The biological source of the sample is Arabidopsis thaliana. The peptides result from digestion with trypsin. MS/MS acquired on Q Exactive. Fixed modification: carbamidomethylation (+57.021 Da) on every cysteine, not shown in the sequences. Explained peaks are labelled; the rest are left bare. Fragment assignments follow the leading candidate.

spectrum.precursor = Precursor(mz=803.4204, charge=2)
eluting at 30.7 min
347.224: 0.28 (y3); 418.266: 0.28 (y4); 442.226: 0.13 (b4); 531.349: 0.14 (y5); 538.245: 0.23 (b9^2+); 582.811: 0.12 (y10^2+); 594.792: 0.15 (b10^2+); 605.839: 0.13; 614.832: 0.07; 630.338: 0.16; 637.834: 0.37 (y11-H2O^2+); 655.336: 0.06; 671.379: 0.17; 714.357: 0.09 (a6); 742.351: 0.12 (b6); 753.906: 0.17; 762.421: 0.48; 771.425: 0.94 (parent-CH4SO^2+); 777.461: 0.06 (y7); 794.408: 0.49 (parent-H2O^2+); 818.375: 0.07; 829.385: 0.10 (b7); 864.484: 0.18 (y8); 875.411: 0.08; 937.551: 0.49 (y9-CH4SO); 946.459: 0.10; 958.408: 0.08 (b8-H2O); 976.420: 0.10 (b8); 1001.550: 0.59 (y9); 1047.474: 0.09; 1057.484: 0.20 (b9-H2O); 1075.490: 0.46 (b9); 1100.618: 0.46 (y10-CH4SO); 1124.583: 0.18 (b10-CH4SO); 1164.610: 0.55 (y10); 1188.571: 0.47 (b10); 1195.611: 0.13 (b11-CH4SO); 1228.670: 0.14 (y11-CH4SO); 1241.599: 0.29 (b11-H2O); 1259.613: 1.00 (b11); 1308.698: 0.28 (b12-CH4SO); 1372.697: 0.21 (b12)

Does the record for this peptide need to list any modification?
Yes. Modification list: oxidation on M8.

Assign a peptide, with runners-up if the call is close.
EAIQYHSM(ox)VLAISK - 99%

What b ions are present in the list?
b4, b6, b7, b8, b9, b10, b11 and b12.

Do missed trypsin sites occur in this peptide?
The peptide contains none.

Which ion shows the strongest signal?
The peak at m/z 1259.613 is the ion b11, which here means the first 11 residues (EAIQYHSMVLA), charge 1+.